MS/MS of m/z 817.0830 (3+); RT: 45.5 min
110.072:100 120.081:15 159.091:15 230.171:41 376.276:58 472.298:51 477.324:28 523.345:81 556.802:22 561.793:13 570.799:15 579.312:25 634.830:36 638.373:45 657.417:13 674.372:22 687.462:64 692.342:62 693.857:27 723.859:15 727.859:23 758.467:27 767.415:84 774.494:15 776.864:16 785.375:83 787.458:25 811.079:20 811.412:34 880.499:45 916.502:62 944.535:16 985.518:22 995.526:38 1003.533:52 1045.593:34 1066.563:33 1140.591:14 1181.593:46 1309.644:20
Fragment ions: y1 +K[+229.1629] 376.276 | y2 +F 523.345 | y3 +D 638.373 | y4 +E 767.415 | y5 +I 880.499 | y6 +D 995.526 | y7 +A 1066.563 | y8 +D 1181.593 | y9 +Q 1309.644 | y10++ +H 723.859 | b2 +[+229.1629]-IE 472.298 | b3 +W[+15.9949] 674.372 | b4 +L 787.458 | b5 +E 916.502 | b6 +S 1003.533 | b7 +H 1140.591 | b7++ 570.799 | b8++ +Q 634.830 | b9++ +D 692.342 | b10++ +A 727.859 | b11++ +D 785.375 | b6-H2O 985.518 | b7-H2O++ 561.793 | b11-NH3++ 776.864 | prec-H2O+++ 811.079 | prec-NH3+++ 811.412 | immonium H 110.072 | immonium F 120.081 | immonium W 159.091 | whole tag 230.171
Top candidate: [+229.1629]-IEW[+15.9949]LESHQDADIEDFK[+229.1629]
Match confidence: 90%
Monoisotopic mass: 2448.2215 Da
Precursor mass error: +2.3 ppm
Matched intensity: 81%
Cleavages seen: 14 of 15
Source protein: Endoplasmic reticulum chaperone BiP (Hspa5, P06761)
Protein's organism: Rattus norvegicus
Neutral mass: 2448.227 Da

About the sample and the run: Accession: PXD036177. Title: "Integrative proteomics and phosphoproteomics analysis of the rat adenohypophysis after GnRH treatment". Sample source (organism): Rattus norvegicus. Recorded for this sample: material: adenohypophysis; multiplexed conditions: negative control and GnRH (gonadorelin) treated. Protein cleavage by trypsin. Tandem mass spectra were obtained on Q Exactive HF by means of HCD fragmentation.